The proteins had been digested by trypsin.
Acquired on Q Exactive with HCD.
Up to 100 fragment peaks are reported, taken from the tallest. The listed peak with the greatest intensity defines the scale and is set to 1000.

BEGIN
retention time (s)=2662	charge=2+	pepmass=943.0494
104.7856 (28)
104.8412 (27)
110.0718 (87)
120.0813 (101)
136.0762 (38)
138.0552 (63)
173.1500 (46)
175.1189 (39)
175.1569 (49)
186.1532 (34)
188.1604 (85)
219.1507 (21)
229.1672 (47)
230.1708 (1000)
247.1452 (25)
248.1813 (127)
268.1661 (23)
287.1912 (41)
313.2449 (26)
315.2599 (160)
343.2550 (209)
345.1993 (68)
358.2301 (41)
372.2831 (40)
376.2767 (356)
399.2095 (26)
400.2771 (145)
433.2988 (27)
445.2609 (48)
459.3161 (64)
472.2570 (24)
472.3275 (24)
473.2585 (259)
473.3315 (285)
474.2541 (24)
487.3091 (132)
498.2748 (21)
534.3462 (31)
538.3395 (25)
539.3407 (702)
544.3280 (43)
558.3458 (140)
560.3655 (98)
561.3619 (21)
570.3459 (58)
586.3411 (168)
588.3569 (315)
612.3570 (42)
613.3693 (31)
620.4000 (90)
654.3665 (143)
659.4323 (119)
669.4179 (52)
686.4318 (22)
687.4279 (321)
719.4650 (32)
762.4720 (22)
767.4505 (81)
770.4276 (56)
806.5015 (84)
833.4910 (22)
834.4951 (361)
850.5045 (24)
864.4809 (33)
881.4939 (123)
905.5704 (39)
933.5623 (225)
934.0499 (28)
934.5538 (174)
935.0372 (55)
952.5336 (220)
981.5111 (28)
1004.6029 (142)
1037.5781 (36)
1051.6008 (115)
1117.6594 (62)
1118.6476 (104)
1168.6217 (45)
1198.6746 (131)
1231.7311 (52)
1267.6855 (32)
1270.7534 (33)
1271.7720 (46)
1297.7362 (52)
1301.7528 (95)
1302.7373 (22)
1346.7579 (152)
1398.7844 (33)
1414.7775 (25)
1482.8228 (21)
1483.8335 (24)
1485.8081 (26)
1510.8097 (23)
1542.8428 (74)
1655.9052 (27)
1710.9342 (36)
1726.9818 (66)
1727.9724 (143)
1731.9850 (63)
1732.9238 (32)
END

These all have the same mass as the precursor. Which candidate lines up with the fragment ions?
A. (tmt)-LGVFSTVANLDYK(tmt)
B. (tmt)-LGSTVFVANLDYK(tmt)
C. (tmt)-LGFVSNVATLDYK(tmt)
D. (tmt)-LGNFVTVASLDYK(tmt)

B

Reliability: almost certain
Peak labels: 120.0813: imm. F; 136.0762: imm. Y; 219.1507: internal-VF-CO; 230.1708: cleaved tag; 247.1452: internal-VF; 315.2599: a1; 343.2550: b1; 372.2831: a2; 376.2767: y1; 400.2771: b2; 459.3161: a3; 487.3091: b3; 539.3407: y2; 560.3655: a4; 570.3459: b4-H2O; 588.3569: b4; 654.3665: y3; 659.4323: a5; 669.4179: b5-H2O; 687.4279: b5; 767.4505: y4; 806.5015: a6; 834.4951: b6; 881.4939: y5; 905.5704: a7; 933.5623: b7; 934.0499: precursor-H2O(2+); 952.5336: y6; 1004.6029: b8; 1051.6008: y7; 1118.6476: b9; 1198.6746: y8; 1231.7311: b10; 1297.7362: y9; 1346.7579: b11; 1398.7844: y10; 1485.8081: y11; 1542.8428: y12